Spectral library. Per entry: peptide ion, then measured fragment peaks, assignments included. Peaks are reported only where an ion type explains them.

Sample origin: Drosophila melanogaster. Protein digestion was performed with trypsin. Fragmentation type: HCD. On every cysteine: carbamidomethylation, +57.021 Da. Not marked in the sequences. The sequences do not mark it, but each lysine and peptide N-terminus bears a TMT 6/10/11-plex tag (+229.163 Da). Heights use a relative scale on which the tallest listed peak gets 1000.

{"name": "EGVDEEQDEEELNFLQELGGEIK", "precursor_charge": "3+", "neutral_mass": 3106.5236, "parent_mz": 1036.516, "mz_values": [102.0555, 120.0810, 228.1344, 230.1702, 244.0930, 359.2125, 376.2755, 416.2344, 487.3076, 489.3591, 515.3038, 630.3296, 675.4238, 731.3770, 732.4457, 759.3718, 845.5286, 888.4159, 1016.4730, 1131.5035], "intensity_values": [147, 215, 122, 756, 148, 160, 1000, 163, 221, 315, 182, 536, 246, 162, 589, 264, 134, 490, 378, 235], "ion": ["immonium E", "immonium F", "LGG internal", "whole tag", "GGE internal", "b1", "y1", "b2", "a3", "y2", "b3", "b4", "y4", "a5", "y5", "b5", "y6", "b6", "b7", "b8"]}
Confidence: 0.99